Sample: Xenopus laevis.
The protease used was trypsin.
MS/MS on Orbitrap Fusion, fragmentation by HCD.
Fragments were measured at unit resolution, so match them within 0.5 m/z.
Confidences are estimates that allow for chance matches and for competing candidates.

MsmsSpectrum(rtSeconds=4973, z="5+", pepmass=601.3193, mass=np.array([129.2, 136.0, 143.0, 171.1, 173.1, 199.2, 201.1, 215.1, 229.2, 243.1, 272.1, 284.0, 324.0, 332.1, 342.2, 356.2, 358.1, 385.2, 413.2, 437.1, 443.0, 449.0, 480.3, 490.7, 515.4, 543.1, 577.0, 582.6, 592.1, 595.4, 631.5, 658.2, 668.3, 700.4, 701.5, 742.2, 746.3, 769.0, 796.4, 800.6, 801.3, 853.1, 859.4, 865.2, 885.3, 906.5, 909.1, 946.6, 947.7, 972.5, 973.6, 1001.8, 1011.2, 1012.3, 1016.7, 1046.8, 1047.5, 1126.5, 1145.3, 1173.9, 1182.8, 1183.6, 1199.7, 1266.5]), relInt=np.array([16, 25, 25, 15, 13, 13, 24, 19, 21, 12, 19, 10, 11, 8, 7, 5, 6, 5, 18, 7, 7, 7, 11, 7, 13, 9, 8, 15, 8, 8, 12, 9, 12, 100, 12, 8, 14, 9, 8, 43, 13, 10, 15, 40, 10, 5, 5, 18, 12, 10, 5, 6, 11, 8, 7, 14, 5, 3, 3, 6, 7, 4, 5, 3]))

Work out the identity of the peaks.
Y immonium = 136.0; a_2 or b_3^2 = 143.0; b_2 = 171.1; b_3 = 284.0; a_4 = 385.2; b_4 = 413.2; y_7^2 = 449.0; y_4 = 515.4; y_14^3 = 577.0; y_9^2 = 595.4; y_15^3 = 631.5; y_11^2 = 700.4; b_14^2 = 746.3; y_13^2 = 800.6; y_14^2 = 865.2; y_15^2 = 946.6; y_16^2 = 1011.2; y_17^2 = 1046.8; y_20^2 = 1182.8

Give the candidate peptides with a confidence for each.
GLIEIISNAAEYESIPIRHHEDNLLR - 0.99

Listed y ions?
y4, y7, y9, y11, y13, y14, y15, y16, y17 and y20.

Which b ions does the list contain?
b2, b3, b4 and b14.

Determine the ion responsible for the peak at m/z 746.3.
m/z 746.3 is identified as b_14^2, representing the first 14 residues (GLIEIISNAAEYES), charge 2+.